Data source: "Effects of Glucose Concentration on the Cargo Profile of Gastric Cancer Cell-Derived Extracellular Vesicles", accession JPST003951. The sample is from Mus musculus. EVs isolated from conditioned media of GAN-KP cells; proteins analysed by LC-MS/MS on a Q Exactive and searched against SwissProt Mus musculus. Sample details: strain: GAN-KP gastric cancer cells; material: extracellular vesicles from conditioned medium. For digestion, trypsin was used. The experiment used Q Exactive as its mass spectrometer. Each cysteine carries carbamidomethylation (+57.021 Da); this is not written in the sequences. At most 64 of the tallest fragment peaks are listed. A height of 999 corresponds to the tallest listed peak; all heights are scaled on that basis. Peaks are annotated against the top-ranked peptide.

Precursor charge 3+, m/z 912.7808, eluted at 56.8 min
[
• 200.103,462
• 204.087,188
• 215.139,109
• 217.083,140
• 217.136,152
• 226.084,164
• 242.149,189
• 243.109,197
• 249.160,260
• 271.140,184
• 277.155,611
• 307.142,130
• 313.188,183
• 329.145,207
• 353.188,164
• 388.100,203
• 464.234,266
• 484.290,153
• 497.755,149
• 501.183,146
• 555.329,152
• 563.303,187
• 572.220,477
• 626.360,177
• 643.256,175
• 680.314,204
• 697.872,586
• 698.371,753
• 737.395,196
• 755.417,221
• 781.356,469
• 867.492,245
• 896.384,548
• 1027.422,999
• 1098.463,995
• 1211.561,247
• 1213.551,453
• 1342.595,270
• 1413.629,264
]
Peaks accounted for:
| m/z | ion |
|---|---|
| 464.234 | y4 |
| 680.314 | y6 |
| 781.356 | y7 |
| 896.384 | y8 |
| 1027.422 | y9 |
| 1098.463 | y10 |
| 1211.561 | y11 |
| 1342.595 | y12 |
| 1413.629 | y13 |
| 484.290 | b4 |
| 555.329 | b5 |
| 626.360 | b6 |
| 867.492 | b8 |
| 697.872 | b13++ |
| 353.188 | b3-H2O |
| 737.395 | b7-NH3 |
| 200.103 | internal AQ |
| 217.083 | internal DT |
| 242.149 | internal QL |
| 243.109 | internal NQ |
| 271.140 | internal AAQ |
| 313.188 | internal QLA |
| 329.145 | internal QEA |
| 698.371 | b13++ iso1 |
Proposed sequence: KNQLAAQIQEAQAMLAMDTSETSEK
P(correct): 99%
Other contenders: n/a
Modifications: none
Error: +3.6 ppm
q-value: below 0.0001
Measured neutral mass: 2735.321 Da
Residues the ladder does not order: K1-L4, Q7-I8, Q9-Q12, S20-E21, T22-K25